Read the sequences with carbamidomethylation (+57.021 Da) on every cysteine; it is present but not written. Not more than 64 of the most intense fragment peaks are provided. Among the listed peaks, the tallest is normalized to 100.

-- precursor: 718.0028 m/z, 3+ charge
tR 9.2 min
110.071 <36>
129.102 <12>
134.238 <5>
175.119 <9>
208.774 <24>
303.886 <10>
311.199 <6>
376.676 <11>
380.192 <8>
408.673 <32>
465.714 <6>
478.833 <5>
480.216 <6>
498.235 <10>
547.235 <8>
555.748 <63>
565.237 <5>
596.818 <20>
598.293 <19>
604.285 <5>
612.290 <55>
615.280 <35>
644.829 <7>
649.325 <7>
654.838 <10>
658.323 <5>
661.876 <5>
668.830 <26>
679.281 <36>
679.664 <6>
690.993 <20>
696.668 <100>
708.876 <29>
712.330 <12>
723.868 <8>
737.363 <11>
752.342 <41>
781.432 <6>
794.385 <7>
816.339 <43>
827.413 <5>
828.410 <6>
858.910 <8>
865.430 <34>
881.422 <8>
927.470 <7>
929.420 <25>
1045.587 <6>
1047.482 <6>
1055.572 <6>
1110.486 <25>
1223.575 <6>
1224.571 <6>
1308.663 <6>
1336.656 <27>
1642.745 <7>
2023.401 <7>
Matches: {"DENKRTHNDIIHNENM[Oxidation]R": "almost certain"}
PTMs: oxidation on M16 | Calculated monoisotopic mass: 2150.9876 Da | Matched intensity: 72% | Cleavages seen: 10 of 16 | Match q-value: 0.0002 | Order not shown by the fragments: E2-H7, N15-M16
Peaks accounted for:
| m/z | ion |
|---|---|
| 175.119 | y1 |
| 565.237 | y4 |
| 679.281 | y5 |
| 816.339 | y6 |
| 408.673 | y6++ |
| 929.420 | y7 |
| 679.664 | y16+++ |
| 881.422 | b7 |
| 498.235 | b8++ |
| 1110.486 | b9 |
| 555.748 | b9++ |
| 1223.575 | b10 |
| 612.290 | b10++ |
| 1336.656 | b11 |
| 668.830 | b11++ |
| 737.363 | b12++ |
| 794.385 | b13++ |
| 858.910 | b14++ |
| 547.235 | y4-H2O |
| 615.280 | y5-CH4SO |
| 752.342 | y6-CH4SO |
| 376.676 | y6-CH4SO++ |
| 865.430 | y7-CH4SO |
| 1308.663 | a11 |
| 696.668 | prec-CH4SO+++ |
| 712.330 | prec-NH3+++ |
| 480.216 | HNDI internal |
| 110.071 | immonium H |
| 1224.571 | b10 13C |

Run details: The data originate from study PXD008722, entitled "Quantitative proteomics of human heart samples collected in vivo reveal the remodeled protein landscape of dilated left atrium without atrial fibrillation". The biological material was derived from Homo sapiens. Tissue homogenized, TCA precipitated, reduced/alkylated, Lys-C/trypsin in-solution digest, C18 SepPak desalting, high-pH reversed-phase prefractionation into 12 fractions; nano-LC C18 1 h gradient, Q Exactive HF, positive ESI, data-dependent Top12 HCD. Recorded for this sample: material: right atrium biopsy; clinical group: mitral valve regurgitation; fraction: 4. Digestion enzyme: trypsin. Fragmentation | HCD.